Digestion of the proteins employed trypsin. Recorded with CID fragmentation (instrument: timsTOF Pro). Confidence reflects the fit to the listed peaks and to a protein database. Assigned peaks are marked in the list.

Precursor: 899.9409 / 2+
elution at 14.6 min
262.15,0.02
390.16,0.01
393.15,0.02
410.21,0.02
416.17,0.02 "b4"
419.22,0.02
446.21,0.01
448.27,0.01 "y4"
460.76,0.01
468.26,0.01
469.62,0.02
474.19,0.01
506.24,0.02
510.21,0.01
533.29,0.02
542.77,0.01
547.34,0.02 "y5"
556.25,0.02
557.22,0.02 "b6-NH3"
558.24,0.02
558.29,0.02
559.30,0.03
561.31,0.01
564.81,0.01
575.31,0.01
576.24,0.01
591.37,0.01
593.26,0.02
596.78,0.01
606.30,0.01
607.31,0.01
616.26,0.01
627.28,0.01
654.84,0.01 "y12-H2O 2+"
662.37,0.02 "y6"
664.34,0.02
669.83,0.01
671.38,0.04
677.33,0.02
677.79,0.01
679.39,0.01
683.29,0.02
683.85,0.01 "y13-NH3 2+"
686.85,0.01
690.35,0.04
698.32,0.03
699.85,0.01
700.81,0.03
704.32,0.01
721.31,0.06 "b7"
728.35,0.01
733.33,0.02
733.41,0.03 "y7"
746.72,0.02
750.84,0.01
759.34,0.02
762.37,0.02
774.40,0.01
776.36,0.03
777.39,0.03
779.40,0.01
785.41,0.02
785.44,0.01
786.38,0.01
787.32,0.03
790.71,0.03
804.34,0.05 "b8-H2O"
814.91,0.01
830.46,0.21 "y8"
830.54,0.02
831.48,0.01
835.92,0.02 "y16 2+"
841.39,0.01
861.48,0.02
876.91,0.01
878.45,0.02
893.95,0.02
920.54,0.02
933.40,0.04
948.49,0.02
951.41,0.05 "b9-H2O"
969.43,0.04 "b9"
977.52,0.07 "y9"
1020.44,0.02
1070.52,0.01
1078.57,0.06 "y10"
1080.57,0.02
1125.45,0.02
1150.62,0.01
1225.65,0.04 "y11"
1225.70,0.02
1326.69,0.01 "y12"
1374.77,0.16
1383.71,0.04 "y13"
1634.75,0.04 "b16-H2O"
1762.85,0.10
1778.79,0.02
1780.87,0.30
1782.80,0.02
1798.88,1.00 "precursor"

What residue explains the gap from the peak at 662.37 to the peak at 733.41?
The peaks are 71.04 apart, matching alanine (A) with residue mass 71.04.

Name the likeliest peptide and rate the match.
  QSAEGTFTFPADVTTVK [99%]

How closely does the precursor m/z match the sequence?
Theoretical m/z 899.9465; mass error -6.2 ppm.

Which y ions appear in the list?
y4, y5, y6, y7, y8, y9, y10, y11, y12, y13 and y16.

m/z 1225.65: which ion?
m/z 1225.65 is labelled y11, which refers to the last 11 residues (FTFPADVTTVK), charge 1+.